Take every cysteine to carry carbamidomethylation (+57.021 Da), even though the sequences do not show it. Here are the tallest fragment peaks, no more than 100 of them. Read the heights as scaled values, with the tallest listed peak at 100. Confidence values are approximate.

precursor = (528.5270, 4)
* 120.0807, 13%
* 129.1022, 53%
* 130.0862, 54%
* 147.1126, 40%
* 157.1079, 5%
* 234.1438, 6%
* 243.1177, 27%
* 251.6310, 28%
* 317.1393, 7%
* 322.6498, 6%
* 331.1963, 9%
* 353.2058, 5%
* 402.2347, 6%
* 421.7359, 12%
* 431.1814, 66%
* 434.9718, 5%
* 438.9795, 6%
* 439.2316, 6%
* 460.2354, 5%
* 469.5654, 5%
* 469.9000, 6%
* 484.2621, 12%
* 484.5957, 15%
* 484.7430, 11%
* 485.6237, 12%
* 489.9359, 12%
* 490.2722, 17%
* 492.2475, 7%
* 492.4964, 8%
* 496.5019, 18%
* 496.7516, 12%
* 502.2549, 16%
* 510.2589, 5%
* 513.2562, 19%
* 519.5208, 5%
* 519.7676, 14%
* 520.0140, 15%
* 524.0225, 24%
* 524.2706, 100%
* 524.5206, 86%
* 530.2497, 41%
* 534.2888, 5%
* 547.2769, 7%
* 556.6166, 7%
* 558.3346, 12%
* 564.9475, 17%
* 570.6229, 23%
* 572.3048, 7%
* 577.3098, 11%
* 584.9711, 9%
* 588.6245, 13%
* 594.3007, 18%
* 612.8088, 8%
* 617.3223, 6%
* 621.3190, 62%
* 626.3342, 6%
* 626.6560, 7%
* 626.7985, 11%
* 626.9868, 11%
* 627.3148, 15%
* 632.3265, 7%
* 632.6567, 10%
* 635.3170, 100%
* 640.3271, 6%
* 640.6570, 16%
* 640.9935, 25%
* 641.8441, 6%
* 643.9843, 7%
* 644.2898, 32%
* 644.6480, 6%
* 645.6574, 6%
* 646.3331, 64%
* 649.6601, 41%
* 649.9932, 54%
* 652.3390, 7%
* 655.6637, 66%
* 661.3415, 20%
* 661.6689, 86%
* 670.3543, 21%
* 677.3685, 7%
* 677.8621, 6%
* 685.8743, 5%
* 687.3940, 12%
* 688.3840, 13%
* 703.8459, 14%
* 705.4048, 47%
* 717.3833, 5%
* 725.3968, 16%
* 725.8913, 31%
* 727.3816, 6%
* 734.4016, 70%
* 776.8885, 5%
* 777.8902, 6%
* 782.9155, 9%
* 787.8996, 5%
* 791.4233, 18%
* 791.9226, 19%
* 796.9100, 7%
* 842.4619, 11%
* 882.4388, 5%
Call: RCNVNPARGPFHFRAPSK (0.99)
Modified residues: only the fixed ones
Theoretical neutral mass: 2110.0755 Da
Precursor mass error: +1.6 ppm
Bonds covered: 14 of 17
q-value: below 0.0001
Source protein: Large ribosomal subunit protein uL13 (LOC113507777, A0A7E5X019)
Residues: 63-80
Species: Trichoplusia ni
Observed mass: 2110.079 Da
Order not fixed by the main ion series: R1-C2, A7-R8, P10-F11
Peak labels: 147.1126 = y1; 234.1438 = y2; 331.1963 = y3; 402.2347 = y4; 558.3346 = y5; 705.4048 = y6; 353.2058 = y6 2+; 842.4619 = y7; 421.7359 = y7 2+; 572.3048 = y10 2+; 685.8743 = y12 2+; 734.4016 = y13 2+; 489.9359 = y13 3+; 791.4233 = y14 2+; 317.1393 = b2; 431.1814 = b3; 530.2497 = b4; 644.2898 = b5; 322.6498 = b5 2+; 484.7430 = b8 2+; 513.2562 = b9 2+; 635.3170 = b11 2+; 703.8459 = b12 2+; 469.5654 = b12 3+; 570.6229 = b14 3+; 594.3007 = b15 3+; 626.6560 = b16 3+; 655.6637 = b17 3+; 129.1022 = y1-H2O; 130.0862 = y1-NH3; 687.3940 = y6-H2O; 641.8441 = y11-NH3 2+; 725.3968 = y13-H2O 2+; 725.8913 = y13-NH3 2+; 782.9155 = y14-NH3 2+; 626.7985 = b11-NH3 2+; 882.4388 = b15-NH3 2+; 502.2549 = a4; 524.0225 = precursor-H2O 4+; 524.2706 = precursor-NH3 4+; 120.0807 = imm F; 469.9000 = b12 3+ isotope; 490.2722 = y13 3+ isotope; 524.5206 = precursor-NH3 4+ isotope; 626.9868 = b16 3+ isotope; 791.9226 = y14 2+ isotope

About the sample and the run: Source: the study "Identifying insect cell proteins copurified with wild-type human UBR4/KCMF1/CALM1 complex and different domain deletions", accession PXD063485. The sample was sourced from Trichoplusia ni. The proteins were cleaved with trypsin. MS instrument: Orbitrap Exploris 480 | fragmentation: HCD.